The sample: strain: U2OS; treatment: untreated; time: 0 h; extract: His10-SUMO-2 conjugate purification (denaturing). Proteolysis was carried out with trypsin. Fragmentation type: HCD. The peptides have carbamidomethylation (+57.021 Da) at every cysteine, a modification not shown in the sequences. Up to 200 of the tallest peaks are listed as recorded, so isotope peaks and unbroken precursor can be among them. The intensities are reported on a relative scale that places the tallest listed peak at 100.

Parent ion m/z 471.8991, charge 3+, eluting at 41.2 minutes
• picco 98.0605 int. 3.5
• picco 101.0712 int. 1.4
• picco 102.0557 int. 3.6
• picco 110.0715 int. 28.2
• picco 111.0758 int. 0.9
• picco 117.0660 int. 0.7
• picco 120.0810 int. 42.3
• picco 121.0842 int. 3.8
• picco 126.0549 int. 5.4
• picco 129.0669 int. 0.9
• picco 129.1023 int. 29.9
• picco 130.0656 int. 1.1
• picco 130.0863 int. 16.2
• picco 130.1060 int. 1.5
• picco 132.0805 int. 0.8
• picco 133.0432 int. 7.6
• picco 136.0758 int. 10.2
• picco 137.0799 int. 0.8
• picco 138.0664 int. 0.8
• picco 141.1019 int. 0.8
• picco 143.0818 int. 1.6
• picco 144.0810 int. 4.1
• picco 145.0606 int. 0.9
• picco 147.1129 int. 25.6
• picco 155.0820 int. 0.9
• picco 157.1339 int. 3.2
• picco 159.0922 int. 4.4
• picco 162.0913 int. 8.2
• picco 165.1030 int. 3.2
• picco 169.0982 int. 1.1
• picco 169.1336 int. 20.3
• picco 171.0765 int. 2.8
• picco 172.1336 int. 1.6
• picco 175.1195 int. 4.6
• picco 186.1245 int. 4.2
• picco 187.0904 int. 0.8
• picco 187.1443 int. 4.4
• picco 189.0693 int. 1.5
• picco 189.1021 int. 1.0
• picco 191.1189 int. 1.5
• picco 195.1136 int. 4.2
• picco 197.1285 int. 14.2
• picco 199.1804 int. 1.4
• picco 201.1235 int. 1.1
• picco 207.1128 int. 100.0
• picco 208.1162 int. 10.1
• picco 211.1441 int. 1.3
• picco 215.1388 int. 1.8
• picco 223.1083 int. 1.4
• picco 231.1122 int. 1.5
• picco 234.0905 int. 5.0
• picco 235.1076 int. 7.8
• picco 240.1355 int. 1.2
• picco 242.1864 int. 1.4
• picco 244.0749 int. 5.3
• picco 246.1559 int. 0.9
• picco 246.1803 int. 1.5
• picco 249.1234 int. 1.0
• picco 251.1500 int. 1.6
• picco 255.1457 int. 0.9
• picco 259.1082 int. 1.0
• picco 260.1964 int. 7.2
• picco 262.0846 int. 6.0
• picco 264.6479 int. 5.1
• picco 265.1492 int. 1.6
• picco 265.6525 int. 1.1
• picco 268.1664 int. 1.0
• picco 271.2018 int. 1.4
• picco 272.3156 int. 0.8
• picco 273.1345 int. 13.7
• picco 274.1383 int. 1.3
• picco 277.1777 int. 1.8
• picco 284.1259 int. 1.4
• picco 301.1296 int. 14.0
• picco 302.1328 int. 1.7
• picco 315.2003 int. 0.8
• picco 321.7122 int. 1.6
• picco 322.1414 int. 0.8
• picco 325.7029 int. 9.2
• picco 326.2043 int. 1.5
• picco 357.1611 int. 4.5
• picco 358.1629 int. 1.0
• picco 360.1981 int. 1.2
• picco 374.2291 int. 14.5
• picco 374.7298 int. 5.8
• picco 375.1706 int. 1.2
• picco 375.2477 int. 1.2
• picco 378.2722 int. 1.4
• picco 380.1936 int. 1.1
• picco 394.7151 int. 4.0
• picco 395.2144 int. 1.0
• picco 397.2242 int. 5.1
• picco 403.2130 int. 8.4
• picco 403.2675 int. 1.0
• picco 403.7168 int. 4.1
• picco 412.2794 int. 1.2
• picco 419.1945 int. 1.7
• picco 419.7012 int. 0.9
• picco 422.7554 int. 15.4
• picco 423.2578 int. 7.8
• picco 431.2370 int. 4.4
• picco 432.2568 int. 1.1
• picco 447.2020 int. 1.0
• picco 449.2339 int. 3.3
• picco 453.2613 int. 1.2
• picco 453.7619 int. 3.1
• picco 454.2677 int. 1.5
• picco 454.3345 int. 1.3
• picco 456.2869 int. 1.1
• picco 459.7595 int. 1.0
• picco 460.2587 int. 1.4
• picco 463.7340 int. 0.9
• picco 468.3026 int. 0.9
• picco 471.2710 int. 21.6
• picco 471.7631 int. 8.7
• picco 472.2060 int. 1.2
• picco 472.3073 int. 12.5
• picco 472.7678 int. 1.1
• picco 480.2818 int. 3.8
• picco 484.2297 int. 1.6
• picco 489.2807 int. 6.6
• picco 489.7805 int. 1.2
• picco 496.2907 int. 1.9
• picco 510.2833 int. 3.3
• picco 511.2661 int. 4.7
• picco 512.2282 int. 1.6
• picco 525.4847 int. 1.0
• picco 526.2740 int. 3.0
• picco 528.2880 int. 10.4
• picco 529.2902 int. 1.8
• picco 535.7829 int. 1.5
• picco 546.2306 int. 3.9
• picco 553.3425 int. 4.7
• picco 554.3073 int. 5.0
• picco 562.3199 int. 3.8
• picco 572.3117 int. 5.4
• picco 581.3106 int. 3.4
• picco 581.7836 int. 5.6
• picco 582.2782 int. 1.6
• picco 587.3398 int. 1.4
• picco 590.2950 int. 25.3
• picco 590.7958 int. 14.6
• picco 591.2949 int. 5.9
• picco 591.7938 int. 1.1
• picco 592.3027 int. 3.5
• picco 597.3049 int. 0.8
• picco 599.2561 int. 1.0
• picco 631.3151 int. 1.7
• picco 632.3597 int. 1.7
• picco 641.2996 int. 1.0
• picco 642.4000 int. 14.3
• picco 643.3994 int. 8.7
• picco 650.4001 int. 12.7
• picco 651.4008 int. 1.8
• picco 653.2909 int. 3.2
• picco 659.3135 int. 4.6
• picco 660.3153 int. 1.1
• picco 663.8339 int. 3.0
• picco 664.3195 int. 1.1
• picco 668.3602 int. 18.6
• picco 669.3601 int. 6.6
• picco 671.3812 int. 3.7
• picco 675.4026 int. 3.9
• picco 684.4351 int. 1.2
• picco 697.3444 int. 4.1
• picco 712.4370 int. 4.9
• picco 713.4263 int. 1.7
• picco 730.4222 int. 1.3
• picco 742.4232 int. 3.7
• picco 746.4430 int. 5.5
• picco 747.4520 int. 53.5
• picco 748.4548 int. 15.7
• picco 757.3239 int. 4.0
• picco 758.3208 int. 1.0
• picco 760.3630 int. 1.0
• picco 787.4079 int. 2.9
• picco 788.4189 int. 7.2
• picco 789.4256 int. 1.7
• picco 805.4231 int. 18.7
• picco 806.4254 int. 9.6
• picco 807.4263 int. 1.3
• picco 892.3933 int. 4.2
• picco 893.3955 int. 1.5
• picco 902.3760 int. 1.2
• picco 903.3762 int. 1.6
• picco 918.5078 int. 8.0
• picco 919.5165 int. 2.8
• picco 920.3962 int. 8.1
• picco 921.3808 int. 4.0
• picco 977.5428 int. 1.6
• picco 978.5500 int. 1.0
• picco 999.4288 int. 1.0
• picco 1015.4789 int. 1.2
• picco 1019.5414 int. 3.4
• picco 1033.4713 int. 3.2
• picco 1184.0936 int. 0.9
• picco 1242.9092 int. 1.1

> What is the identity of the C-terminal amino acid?
Lysine, written K.

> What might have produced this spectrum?
#1 SFCTIHSTGYLK - 99%

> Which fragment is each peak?
110.07 → imm(H)
111.08 → imm(H) M+1
120.08 → imm(F)
121.08 → imm(F) M+1
129.10 → y(1)-H2O
130.09 → y(1)-NH3
130.11 → y(1)-H2O M+1
133.04 → imm(C(cam))
136.08 → imm(Y)
137.08 → imm(Y) M+1
147.11 → y(1)
187.14 → int(TI-CO)
197.13 → int(TI-H2O)
207.11 → a(2)
208.12 → a(2) M+1
215.14 → int(TI)
234.09 → int(CT-CO)
235.11 → b(2)
242.19 → y(2)-H2O
244.07 → int(CT-H2O)
251.15 → int(IH)
260.20 → y(2)
262.08 → int(CT)
322.14 → int(TGY)
357.16 → int(CTI-H2O)
358.16 → int(CTI-H2O) M+1
375.17 → int(CTI)
403.21 → y(7) 2+
403.72 → y(7) 2+ M+1
459.76 → y(8) 2+
480.28 → y(4)
510.28 → y(9) 2+
512.23 → int(CTIH)
581.78 → y(10)-NH3 2+
590.30 → y(10) 2+
590.80 → y(10) 2+ M+1
591.29 → y(10) 2+ M+2
591.79 → y(10) 2+ M+3
663.83 → y(11) 2+
668.36 → y(6)
669.36 → y(6) M+1
787.41 → y(7)-H2O
805.42 → y(7)
806.43 → y(7) M+1
807.43 → y(7) M+2
918.51 → y(8)
919.52 → y(8) M+1
1019.54 → y(9)

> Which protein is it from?
Basic helix-loop-helix ARNT-like protein 1 (BMAL1, O00327), residues 278 to 289.